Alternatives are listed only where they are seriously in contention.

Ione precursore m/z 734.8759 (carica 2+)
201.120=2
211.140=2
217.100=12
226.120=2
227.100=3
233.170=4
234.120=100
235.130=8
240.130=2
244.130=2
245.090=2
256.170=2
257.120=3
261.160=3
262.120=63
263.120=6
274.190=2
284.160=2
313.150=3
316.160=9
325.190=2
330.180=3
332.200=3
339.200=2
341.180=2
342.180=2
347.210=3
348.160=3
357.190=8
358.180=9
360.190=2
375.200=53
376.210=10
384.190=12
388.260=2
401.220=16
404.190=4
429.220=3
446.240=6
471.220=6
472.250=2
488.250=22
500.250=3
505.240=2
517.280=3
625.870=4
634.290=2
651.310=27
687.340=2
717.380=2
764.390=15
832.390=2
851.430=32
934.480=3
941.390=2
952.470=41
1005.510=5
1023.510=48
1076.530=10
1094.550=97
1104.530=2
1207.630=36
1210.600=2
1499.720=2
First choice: NFIAATSLYSPER, probability 99%
PTMs: none
Explained intensity: 85%
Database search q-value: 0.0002
Species: Rattus norvegicus
Observed mass: 1467.737 Da
Cleavage: one end was not made by the enzyme
Order not shown by the fragments: N1-F2, P11-R13
Assignments: 226.120 [internal AAT-H2O], 234.120 [a2+], 244.130 [internal AAT], 245.090 [b2-NH3+], 261.160 [internal FI], 262.120 [b2+], 332.200 [internal FIA], 347.210 [a3+], 357.190 [b3-H2O+], 358.180 [b3-NH3+], 375.200 [b3+], 384.190 [y3-NH3+], 401.220 [y3+], 429.220 [b4-NH3+], 446.240 [b4+], 471.220 [y4-NH3+], 488.250 [y4+], 500.250 [b5-NH3+], 517.280 [b5+], 634.290 [y5-NH3+], 651.310 [y5+], 687.340 [b7-H2O+], 764.390 [y6+], 851.430 [y7+], 934.480 [y8-H2O+], 952.470 [y8+], 1005.510 [y9-H2O+], 1023.510 [y9+], 1076.530 [y10-H2O+], 1094.550 [y10+], 1207.630 [y11+]

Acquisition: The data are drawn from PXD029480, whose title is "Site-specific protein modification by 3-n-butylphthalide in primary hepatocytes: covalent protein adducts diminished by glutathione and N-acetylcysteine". The sample under study is from Rattus norvegicus. The study compares the hepatotoxicity of 3-n-butylphthalide and its major metabolites in primary human and rat hepatocytes, and maps covalent protein adducts formed by the reactive metabolite 3-OH-NBP. It also tests whether glutathione or N-acetylcysteine reduces these adducts. The single deposited run appears to be a control sample from rat hepatocytes. Digested with trypsin. The instrument was Q Exactive HF-X.